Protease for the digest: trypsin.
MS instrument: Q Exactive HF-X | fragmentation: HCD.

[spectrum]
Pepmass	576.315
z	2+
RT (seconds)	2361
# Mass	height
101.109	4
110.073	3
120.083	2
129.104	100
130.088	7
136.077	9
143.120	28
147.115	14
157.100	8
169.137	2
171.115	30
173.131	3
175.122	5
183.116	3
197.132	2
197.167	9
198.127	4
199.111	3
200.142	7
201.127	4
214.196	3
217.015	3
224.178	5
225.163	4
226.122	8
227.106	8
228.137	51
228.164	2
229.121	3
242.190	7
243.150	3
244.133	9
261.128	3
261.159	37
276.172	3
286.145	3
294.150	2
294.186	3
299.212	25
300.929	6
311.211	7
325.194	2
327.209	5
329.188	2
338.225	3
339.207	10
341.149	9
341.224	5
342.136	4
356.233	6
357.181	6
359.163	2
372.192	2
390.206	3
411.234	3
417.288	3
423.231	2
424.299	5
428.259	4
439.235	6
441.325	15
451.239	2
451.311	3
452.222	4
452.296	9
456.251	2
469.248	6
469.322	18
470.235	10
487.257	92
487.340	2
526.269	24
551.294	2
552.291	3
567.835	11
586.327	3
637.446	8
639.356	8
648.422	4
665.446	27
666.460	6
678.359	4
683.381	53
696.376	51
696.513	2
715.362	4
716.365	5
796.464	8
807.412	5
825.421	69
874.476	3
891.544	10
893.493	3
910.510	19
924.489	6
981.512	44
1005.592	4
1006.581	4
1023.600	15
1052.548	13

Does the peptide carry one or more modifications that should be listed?
No, there is none to report.

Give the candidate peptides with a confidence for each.
VAGVEGISYTR - 0.99

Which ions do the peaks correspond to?
175.122 = y1, 276.172 = y2, 439.235 = y3, 526.269 = y4, 639.356 = y5, 696.376 = y6, 825.421 = y7, 924.489 = y8, 981.512 = y9, 1052.548 = y10, 171.115 = b2, 228.137 = b3, 327.209 = b4, 456.251 = b5, 807.412 = y7-H2O, 143.120 = a2, 200.142 = a3, 299.212 = a4, 428.259 = a5, 286.145 = int. GVE, 357.181 = int. AGVE, 136.077 = Imm-Y

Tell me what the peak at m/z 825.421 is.
It is y7 at m/z 825.421: the last 7 residues (EGISYTR), charge 1+.

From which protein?
Glutamate--tRNA ligase (gltX, A0AB35G0R2, Leuconostoc gelidum), residues 376 to 386 (other genes whose proteins hold it: 1).

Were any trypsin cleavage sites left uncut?
No.

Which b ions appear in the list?
b2, b3, b4 and b5.